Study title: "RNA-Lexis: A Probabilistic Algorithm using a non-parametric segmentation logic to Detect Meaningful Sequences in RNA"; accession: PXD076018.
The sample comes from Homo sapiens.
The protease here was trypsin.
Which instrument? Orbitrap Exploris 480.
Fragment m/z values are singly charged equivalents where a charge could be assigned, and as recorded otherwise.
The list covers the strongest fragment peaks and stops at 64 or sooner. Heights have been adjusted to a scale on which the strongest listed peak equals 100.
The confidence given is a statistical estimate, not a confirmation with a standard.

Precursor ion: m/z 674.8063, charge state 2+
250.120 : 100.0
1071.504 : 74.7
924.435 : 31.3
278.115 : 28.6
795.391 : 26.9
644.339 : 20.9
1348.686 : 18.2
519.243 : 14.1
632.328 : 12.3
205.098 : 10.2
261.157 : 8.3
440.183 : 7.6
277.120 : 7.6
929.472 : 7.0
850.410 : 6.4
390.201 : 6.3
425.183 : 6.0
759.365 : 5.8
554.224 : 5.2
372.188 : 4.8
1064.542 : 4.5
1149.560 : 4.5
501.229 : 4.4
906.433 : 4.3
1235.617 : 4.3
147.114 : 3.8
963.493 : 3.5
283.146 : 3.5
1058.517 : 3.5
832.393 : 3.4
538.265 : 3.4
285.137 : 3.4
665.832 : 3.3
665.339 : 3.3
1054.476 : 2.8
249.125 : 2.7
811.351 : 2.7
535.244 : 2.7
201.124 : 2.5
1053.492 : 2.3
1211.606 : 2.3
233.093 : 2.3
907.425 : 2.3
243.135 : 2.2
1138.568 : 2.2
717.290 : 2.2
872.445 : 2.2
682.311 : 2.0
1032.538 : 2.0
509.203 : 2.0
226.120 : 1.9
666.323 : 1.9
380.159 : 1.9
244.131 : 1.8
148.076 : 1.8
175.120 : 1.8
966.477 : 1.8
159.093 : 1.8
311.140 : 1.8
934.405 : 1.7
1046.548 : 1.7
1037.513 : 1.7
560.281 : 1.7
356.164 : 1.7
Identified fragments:
  147.114 y1
  243.135 internal-IE
  244.131 y2-NH3
  249.125 internal-FE-CO
  250.120 a2
  261.157 y2
  277.120 internal-FE
  278.115 b2
  283.146 internal-YF-CO
  311.140 internal-YF
  372.188 y3-H2O
  390.201 y3
  425.183 b3
  440.183 internal-YFE
  501.229 y4-H2O
  519.243 y4
  535.244 internal-EYIE
  554.224 b4
  632.328 y5
  717.290 b5
  795.391 y6
  924.435 y7
  1053.492 y8-H2O
  1054.476 y8-NH3
  1071.504 y8
Suggested sequence: [+57.0215]-GYFEYIEENK
Posterior probability: 70%